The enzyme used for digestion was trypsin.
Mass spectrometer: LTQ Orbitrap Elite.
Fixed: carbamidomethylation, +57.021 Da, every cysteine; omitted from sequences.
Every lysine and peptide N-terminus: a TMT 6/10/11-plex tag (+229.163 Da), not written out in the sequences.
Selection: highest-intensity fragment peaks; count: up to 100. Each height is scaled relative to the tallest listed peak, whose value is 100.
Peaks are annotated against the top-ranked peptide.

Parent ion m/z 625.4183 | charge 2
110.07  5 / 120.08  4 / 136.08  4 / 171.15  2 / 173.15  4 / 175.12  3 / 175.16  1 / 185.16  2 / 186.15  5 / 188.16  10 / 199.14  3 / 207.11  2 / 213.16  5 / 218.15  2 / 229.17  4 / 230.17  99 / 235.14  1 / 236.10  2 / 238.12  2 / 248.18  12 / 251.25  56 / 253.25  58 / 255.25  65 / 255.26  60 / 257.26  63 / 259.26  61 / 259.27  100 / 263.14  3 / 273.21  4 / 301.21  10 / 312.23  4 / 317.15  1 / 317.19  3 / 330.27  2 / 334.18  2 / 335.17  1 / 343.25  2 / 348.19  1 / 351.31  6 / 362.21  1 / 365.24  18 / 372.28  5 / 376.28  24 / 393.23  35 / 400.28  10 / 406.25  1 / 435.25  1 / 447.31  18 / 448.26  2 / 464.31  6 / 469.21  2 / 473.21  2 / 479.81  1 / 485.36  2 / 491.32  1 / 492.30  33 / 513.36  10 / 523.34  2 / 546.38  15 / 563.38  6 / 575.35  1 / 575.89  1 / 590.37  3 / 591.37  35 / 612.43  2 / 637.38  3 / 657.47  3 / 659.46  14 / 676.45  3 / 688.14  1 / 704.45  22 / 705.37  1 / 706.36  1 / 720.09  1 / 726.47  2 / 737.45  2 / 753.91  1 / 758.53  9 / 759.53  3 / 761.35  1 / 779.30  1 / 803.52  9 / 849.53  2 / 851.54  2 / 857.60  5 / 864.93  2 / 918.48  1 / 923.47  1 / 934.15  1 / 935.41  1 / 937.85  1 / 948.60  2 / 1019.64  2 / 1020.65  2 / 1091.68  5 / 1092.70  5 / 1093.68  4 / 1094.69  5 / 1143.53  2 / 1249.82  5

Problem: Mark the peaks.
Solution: y1 at 376.28; y2 at 447.31; y3 at 546.38; y4 at 659.46; y5 at 758.53; y6 at 857.60; b1 at 393.23; b2 at 492.30; b3 at 591.37; b4 at 704.45; b5 at 803.52; a1 at 365.24; a2 at 464.31; a3 at 563.38; a4 at 676.45; parent at 1249.82; internal VVL at 312.23; imm Y at 136.08; cleaved tag at 230.17

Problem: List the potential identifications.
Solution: YVVLVAK
Estimated confidence: confident

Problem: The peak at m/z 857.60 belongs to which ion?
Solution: What appears at m/z 857.60 is y6, namely the last 6 residues (VVLVAK), charge 1+.